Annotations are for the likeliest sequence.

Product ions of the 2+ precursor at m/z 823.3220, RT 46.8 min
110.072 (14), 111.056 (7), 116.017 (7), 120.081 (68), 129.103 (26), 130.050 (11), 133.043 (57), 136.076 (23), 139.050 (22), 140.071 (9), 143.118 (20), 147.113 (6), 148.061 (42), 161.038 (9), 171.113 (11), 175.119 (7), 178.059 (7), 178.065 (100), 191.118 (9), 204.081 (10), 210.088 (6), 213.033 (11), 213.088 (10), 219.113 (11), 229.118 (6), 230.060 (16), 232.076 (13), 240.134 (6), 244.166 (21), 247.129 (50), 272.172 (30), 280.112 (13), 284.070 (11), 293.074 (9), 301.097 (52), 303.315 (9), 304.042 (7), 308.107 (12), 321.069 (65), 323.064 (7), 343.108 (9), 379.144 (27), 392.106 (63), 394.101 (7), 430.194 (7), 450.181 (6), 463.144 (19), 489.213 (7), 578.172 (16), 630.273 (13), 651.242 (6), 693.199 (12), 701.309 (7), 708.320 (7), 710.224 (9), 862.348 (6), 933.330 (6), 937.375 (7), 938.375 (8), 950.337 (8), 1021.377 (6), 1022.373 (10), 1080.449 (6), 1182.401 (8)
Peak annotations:
imm. F 120.081
y1-H2O 130.050
a1 133.043
y1 148.061
y2-H2O 229.118
y2 247.129
a2 293.074
b2 321.069
int(AC[+57.0215]F) 379.144
b3 392.106
int(ADDK) 430.194
int(AC[+57.0215]FA) 450.181
b4 463.144
int(KEAC[+57.0215]) 489.213
b5 578.172
b6 693.199
b8 950.337
b9 1021.377
Proposed peptide: C[+57.0215]C[+57.0215]AADDKEAC[+57.0215]FAVE, probability 0.99
Mods: carbamidomethylation on C1, carbamidomethylation on C2 and carbamidomethylation on C10
Monoisotopic mass: 1644.6218 Da
Precursor mass error: +4.6 ppm
Share of listed intensity explained: 43%
Protein match: Albumin (ALB, P02769)
Location: 581-594
Observed mass: 1644.629 Da
Cleavage: one end was not made by the enzyme

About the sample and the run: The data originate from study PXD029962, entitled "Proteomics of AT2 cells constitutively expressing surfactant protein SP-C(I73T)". The sample comes from Mus musculus. Sample details: strain: C57BL/6J; material: isolated lung alveolar type 2 cells; genotype: Sftpc I73T knock-in with Emc3 deletion in AT2 cells (I73T/CreERT;Emc3 flox/flox). The sample was digested using trypsin. Instrument = Q Exactive HF; fragmentation = HCD.